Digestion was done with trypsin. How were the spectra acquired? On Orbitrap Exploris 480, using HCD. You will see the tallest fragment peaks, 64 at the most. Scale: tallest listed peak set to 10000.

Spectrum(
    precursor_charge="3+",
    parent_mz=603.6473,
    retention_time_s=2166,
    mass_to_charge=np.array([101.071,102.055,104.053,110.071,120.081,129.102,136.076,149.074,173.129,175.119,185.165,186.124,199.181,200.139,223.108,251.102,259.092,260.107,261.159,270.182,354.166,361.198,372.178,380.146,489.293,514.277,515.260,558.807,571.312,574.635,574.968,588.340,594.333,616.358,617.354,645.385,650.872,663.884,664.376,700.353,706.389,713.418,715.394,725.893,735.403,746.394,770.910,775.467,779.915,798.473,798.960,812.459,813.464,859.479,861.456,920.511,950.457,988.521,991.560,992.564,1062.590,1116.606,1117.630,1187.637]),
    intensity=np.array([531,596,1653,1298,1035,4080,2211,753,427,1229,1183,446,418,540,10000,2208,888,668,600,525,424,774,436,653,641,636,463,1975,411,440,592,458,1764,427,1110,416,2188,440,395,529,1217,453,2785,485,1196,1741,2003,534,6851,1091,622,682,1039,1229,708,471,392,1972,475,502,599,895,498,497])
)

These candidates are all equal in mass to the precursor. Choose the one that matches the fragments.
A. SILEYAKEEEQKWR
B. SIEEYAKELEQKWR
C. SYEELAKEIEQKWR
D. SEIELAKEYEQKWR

(C)
The b and y ions that match come to 6 for A, 13 for B, 15 for C and 6 for D.

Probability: 99%
Peaks accounted for: 101.071 immonium Q, 102.055 immonium E, 136.076 immonium Y, 175.119 y1, 200.139 internal AK, 223.108 a2, 251.102 b2, 259.092 internal EE, 354.166 internal EEL-H2O, 361.198 y2, 372.178 internal EEL, 380.146 b3, 489.293 y3, 558.807 y8²⁺, 574.635 y13³⁺, 574.968 y13³⁺ isotope, 594.333 y9²⁺, 617.354 y4, 650.872 y10²⁺, 706.389 y11-H2O²⁺, 715.394 y11²⁺, 746.394 y5, 770.910 y12-H2O²⁺, 779.915 y12²⁺, 859.479 y6, 988.521 y7, 1116.606 y8